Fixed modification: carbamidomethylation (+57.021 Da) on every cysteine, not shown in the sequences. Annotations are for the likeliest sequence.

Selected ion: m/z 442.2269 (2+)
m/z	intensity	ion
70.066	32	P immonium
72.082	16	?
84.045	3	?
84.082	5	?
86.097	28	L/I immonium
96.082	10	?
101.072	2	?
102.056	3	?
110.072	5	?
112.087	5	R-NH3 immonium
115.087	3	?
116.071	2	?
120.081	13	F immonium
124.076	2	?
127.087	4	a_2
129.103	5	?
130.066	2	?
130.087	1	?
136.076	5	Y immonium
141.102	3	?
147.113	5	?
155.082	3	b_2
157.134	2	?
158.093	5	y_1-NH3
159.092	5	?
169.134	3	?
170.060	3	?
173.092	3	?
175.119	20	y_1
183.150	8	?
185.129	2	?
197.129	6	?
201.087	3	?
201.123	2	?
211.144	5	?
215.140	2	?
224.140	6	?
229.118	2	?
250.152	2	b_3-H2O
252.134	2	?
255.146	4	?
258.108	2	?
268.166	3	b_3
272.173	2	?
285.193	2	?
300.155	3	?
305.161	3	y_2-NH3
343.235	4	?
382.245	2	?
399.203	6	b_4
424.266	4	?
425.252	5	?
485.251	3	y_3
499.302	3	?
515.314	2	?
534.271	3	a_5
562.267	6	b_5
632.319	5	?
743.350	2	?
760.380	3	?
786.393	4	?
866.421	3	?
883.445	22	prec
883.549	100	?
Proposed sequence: GPLMYFR (confidence 95%)
Formula: C42H62N10O9S | Theoretical neutral mass: 882.4422 Da | Error: -3.3 ppm | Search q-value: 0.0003 | Measured neutral mass: 882.439 Da

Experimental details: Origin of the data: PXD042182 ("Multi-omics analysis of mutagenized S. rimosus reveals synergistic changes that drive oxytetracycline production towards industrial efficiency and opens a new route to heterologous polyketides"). Sample origin: Streptomyces rimosus subsp. rimosus. Recorded for this sample: material: cells. The protease here was trypsin. The peptides were measured on Q Exactive HF. The peak lists were processed by MaxQuant, which moves fragments of known charge to their 1+ m/z.